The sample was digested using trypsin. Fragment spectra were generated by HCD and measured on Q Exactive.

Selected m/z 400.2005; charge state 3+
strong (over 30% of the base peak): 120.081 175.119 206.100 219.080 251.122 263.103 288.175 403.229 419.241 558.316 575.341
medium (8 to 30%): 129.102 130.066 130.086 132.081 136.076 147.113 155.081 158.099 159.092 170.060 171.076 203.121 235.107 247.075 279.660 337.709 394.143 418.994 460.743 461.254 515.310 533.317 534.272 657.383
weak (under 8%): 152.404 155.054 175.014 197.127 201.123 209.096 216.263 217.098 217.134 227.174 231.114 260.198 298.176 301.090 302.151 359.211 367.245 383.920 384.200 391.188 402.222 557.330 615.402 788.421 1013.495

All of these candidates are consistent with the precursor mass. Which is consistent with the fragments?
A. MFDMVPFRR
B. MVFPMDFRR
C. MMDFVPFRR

The answer is A, MFDMVPFRR. Matching the b and y ions to the spectrum gives 8 for A, 3 for B and 5 for C.

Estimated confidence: high, 99%
Annotated peaks: immonium F 120.081, y(1) 175.119, VP internal 197.127, MV-CO internal 203.121, DM-CO internal 219.080, MV internal 231.114, FD-CO internal 235.107, DM internal 247.075, a(2) 251.122, FD internal 263.103, y(4)-NH3(2+) 279.660, y(4)(2+) 288.175, y(5)(2+) 337.709, b(3) 394.143, y(6)(2+) 403.229, y(7)(2+) 460.743, y(8)(2+) 534.272, y(4)-H2O 557.330, y(4)-NH3 558.316, y(4) 575.341, y(5)-NH3 657.383, y(6)-NH3 788.421